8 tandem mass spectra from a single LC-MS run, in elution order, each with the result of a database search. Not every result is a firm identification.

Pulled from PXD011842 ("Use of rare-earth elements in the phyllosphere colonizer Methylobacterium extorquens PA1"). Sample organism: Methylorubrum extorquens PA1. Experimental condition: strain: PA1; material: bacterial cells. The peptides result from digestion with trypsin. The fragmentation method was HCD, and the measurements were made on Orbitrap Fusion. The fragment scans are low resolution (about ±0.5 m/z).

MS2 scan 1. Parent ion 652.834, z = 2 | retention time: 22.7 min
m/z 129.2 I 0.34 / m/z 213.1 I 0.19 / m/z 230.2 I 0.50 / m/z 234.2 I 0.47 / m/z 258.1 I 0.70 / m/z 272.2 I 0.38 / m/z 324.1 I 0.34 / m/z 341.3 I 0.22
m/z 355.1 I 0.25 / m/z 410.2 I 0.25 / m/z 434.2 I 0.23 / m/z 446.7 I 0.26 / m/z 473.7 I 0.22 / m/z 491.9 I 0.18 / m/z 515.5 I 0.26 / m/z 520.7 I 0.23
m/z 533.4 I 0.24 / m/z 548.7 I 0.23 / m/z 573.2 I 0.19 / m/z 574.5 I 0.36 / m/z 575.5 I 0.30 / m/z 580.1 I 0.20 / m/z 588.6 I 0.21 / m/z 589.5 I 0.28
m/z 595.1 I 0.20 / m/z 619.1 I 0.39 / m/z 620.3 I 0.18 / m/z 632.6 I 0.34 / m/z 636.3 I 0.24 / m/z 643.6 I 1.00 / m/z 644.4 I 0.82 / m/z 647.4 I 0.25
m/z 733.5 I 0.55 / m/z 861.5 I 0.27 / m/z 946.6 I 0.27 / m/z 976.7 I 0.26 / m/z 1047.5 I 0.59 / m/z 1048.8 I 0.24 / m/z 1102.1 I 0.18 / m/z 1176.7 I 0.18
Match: [Carbamidomethyl]-AEADKNAYIPR (prob. 0.85)
Molecular formula: C56H89N17O19 | Explained intensity: 43% | Protein: Large ribosomal subunit protein uL5 (rplE, A0A1S1P4W9) | Residues: 2-12 | Measured neutral mass: 1303.653 Da
Assignments: 643.6 parent-H2O²⁺ | 258.1 b2 | 1047.5 y9 | 733.5 y6 | 230.2 a2 | 619.1 y5 | 272.2 y2 | 129.2 b1 | 861.5 y7 | 976.7 y8 | 515.5 y9-H2O²⁺ | 620.3 y5 iso1 | 1176.7 y10

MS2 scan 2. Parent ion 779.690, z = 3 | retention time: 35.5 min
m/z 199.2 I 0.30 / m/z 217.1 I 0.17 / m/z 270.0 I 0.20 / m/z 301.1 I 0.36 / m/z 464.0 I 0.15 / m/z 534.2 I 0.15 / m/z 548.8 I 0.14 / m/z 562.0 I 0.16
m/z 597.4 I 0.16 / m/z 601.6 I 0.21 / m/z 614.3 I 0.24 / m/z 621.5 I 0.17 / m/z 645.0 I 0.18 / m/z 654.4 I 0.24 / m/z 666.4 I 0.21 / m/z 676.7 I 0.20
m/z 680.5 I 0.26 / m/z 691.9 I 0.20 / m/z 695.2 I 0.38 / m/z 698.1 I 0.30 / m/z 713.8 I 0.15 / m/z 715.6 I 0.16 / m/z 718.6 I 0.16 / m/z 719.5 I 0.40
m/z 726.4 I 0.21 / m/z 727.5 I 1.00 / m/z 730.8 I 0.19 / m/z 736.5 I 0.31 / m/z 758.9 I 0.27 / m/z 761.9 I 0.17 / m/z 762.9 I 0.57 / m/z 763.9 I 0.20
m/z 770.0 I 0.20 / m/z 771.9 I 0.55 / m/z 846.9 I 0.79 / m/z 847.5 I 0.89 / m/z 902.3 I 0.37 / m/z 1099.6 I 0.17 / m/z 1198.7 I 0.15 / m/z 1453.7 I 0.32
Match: N[Deamidated]TAGGDQPAAPGTVGAMNAAGHDQK (prob. 0.85)
Molecular formula: C94H149N31O37S | Explained intensity: 36% | Protein: Exopolysaccharide production protein YjbE (BK022_15175, A0A1S1P7Y3) | Residues: 94-118 | Measured neutral mass: 2336.048 Da
Assignments: 727.5 y15²⁺ | 846.9 y18²⁺ | 762.9 y16²⁺ | 1453.7 y15 | 199.2 b2-H2O | 726.4 y7 | 270.0 b3-H2O | 645.0 b7 | 217.1 b2 | 1099.6 y11 | 718.6 y15-H2O²⁺ | 1198.7 y12

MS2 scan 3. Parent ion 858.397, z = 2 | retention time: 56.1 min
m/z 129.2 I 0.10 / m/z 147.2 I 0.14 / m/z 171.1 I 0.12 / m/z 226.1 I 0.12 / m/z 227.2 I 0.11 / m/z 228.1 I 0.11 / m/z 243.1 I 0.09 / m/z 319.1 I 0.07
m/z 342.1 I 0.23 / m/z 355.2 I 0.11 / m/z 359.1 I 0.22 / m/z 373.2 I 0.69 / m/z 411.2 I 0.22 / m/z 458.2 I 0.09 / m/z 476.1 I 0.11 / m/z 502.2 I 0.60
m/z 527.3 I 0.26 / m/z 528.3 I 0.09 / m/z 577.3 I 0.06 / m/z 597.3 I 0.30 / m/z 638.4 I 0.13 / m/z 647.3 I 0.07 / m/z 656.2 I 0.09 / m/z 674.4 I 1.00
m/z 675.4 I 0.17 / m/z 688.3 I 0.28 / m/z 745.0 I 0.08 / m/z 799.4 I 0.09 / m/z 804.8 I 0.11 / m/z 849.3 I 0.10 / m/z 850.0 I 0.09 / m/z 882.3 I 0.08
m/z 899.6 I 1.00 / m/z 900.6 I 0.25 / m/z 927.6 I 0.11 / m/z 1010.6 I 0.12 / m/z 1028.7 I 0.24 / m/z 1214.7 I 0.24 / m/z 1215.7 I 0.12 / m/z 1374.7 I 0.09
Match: [Formyl]-AAGNC[Carbamidomethyl]WEPKPGFPEK (prob. 0.90)
Molecular formula: C77H110N20O23S | Explained intensity: 72% | Measured neutral mass: 1714.779 Da
Assignments: 674.4 y6 | 899.6 y8 | 373.2 y3 | 502.2 b5 | 688.3 b6 | 900.6 y8 iso1 | 1214.7 y10 | 1028.7 y9 | 342.1 b4 | 675.4 y6 iso1 | 147.2 y1 | 1010.6 y9-H2O | 1215.7 y10 iso1 | 171.1 b2 | 228.1 b3 | 355.2 y3-H2O | 129.2 y1-H2O | 849.3 parent-H2O²⁺ | 799.4 b7-H2O | 1374.7 y11 | 745.0 y12²⁺ | 577.3 y5

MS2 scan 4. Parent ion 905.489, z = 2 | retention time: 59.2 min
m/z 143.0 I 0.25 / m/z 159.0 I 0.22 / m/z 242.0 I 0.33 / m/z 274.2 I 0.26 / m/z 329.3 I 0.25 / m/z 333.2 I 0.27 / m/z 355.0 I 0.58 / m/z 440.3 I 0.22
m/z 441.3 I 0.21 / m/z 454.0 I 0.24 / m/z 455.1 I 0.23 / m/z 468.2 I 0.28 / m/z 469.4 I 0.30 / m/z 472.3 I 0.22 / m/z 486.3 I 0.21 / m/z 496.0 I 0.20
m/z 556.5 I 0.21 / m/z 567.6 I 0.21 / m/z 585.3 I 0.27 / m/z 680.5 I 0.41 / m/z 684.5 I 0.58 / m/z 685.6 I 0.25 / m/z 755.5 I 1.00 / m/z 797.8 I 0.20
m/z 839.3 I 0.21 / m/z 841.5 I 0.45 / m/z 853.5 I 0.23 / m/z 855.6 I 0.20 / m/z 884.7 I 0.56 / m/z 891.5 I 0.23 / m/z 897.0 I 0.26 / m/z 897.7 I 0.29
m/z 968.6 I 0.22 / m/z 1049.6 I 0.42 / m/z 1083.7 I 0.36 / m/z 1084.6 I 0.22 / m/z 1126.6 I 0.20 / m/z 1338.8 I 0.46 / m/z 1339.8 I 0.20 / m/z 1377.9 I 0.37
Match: unidentified
Measured neutral mass: 1808.963 Da

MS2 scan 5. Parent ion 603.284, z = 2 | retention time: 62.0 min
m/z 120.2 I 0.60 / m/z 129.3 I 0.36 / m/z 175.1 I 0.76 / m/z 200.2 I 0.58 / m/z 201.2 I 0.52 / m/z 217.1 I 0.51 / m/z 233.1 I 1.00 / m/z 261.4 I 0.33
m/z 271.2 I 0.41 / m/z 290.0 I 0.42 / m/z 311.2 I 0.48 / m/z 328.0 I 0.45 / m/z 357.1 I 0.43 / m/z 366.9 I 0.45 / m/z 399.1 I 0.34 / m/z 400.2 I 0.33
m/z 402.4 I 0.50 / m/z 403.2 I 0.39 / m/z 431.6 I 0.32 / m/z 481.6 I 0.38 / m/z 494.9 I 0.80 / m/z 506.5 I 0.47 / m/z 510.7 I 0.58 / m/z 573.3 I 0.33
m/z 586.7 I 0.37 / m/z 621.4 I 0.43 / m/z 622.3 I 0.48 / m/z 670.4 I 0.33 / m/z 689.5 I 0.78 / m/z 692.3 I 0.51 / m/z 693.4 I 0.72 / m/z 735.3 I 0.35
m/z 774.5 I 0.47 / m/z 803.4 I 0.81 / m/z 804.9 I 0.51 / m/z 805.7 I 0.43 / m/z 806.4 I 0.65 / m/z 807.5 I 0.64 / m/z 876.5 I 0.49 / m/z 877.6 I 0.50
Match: [Carbamyl]-DMLNTADNIR (prob. 0.85)
Molecular formula: C47H80N16O19S | Explained intensity: 16% | Protein: Protein GrpE (grpE, A0A2N9AZI5) | Residues: 81-90 | Measured neutral mass: 1204.553 Da
Assignments: 803.4 y7 | 689.5 y6 | 175.1 y1 | 402.4 y3 | 290.0 b2

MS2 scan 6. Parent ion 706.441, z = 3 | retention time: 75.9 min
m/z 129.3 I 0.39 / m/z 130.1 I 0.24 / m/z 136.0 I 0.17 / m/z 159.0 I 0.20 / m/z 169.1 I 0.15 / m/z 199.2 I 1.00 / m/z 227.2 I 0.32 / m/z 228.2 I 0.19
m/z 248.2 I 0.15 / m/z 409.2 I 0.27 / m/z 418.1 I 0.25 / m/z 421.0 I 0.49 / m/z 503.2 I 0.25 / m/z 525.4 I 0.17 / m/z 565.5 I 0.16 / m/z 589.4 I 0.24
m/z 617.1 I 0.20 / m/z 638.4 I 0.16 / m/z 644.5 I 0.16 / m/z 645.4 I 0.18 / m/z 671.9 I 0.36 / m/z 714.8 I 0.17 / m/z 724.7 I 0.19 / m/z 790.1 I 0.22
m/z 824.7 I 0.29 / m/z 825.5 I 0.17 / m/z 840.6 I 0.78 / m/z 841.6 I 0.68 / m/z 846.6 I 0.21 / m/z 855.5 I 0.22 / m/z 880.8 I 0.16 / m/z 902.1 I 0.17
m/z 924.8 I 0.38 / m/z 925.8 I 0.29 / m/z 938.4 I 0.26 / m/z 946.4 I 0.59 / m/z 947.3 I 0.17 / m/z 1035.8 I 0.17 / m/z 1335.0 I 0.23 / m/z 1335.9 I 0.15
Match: LLAEGK[Carbamyl]KPIQGVPVLLGITK (prob. 0.15) / LLAEGKK[Carbamyl]PIQGVPVLLGITK (prob. 0.10)
Measured neutral mass: 2116.301 Da
Assignments under the best match: 199.2 a2 | 840.6 y8 | 946.4 y18²⁺ | 421.0 y8²⁺ | 129.3 y1-H2O | 227.2 b2 | 409.2 b4-H2O | 418.1 y4 | 1335.0 y13 | 638.4 b6-NH3 | 644.5 y6 | 1335.9 y13 iso1 | 248.2 y2

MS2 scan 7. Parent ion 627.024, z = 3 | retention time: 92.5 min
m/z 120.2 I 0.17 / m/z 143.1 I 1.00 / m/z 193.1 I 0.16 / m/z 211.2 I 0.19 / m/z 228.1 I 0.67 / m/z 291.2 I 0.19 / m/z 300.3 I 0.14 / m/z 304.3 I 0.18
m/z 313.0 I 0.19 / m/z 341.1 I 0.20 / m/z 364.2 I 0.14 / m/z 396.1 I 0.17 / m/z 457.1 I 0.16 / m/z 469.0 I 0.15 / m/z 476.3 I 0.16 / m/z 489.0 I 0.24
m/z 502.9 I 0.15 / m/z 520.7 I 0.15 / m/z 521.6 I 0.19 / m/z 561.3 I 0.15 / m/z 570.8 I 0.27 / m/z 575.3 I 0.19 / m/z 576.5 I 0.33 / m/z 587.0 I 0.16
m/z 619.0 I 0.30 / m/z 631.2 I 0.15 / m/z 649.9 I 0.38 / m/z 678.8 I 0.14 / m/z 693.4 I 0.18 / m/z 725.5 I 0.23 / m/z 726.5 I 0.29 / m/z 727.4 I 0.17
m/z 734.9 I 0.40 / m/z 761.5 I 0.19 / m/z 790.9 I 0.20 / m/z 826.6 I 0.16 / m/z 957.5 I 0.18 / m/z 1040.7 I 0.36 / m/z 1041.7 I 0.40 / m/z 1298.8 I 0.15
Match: [Carbamidomethyl]-LGIAGLGTVGASVLHMVAR (prob. 0.35)
Measured neutral mass: 1878.050 Da
Assignments: 143.1 a1 | 228.1 b2 | 734.9 y15²⁺ | 1040.7 y10 | 726.5 y6 | 725.5 y15-H2O²⁺ | 341.1 b3 | 693.4 b15-H2O²⁺ | 727.4 y6 iso1 | 476.3 y4 | 457.1 y8²⁺ | 826.6 y17²⁺ | 520.7 y10²⁺

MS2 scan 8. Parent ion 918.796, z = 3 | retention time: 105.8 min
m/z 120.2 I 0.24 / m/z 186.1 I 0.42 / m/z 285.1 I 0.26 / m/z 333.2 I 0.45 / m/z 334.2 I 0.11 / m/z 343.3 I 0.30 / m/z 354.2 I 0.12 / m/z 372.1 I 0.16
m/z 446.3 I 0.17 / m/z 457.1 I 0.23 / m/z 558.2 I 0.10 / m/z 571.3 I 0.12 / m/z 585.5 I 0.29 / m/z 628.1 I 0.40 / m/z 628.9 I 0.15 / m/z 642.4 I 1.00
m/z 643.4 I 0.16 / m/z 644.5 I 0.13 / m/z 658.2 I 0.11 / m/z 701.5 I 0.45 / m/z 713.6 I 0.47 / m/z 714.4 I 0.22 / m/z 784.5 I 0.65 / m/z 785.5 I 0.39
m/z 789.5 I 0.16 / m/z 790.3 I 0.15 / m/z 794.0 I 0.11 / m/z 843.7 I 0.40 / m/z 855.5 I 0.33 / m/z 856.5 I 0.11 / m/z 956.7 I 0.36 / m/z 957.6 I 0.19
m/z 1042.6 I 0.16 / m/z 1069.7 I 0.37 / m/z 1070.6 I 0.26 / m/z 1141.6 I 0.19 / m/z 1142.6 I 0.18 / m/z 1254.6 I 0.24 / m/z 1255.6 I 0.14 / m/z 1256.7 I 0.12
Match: [Carbamidomethyl]-AGVSPDDVDEVIFGQVLTAAAGQNPAR (prob. 0.60)
Measured neutral mass: 2753.366 Da
Assignments: 642.4 y6 | 784.5 y8 | 713.6 y7 | 701.5 b13²⁺ | 186.1 b2 | 628.1 b12²⁺ | 843.7 b16²⁺ | 785.5 y8 iso1 | 1069.7 y11 | 956.7 y10 | 855.5 y9 | 343.3 y3 | 585.5 y5 | 1070.6 y11 iso1 | 285.1 b3 | 1254.6 b12 | 120.2 imm(F) | 714.4 y7 iso1 | 1141.6 b11 | 957.6 y10 iso1 | 1042.6 b10 | 372.1 b4 | 643.4 y6 iso1 | 1255.6 b12 iso1 | 571.3 b11²⁺ | 354.2 b4-H2O | 856.5 y9 iso1 | 794.0 b15²⁺